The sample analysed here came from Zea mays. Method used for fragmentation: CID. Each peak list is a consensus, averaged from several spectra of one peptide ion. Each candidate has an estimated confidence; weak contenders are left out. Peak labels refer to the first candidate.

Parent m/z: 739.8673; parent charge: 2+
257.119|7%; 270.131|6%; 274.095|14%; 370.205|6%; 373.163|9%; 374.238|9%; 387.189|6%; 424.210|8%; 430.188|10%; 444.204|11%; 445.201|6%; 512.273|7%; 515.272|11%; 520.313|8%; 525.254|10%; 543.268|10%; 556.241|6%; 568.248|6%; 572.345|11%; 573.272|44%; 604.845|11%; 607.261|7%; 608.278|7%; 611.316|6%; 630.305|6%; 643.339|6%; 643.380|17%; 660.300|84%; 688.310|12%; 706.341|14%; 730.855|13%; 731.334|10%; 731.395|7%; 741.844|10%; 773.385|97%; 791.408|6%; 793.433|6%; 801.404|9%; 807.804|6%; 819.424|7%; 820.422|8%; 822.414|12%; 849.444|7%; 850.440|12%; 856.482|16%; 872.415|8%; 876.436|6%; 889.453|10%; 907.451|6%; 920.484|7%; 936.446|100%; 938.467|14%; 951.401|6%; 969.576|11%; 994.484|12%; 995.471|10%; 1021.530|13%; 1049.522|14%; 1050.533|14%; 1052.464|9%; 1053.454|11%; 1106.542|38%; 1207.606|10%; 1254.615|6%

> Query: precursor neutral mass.
1477.720 Da [(m/z − 1.00728) × 2].

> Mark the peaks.
274.095 -> DTG internal, 373.163 -> b4, 387.189 -> y6++, 430.188 -> b5, 515.272 -> a6, 525.254 -> y8++, 543.268 -> b6, 556.241 -> y4-NH3, 573.272 -> y4, 660.300 -> y5, 688.310 -> b7-H2O, 706.341 -> b7, 730.855 -> precursor-H2O++, 731.334 -> precursor-NH3++, 773.385 -> y6, 791.408 -> a8, 801.404 -> b8-H2O, 819.424 -> b8, 936.446 -> y7, 1049.522 -> y8, 1050.533 -> y8 13C, 1106.542 -> y9, 1207.606 -> y10

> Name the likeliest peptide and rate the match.
GVDTGLYLSPWDR, secure, 99%

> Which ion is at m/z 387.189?
m/z 387.189: y6++, the last 6 residues (LSPWDR), charge 2+.

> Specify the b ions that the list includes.
b4, b5, b6, b7 and b8.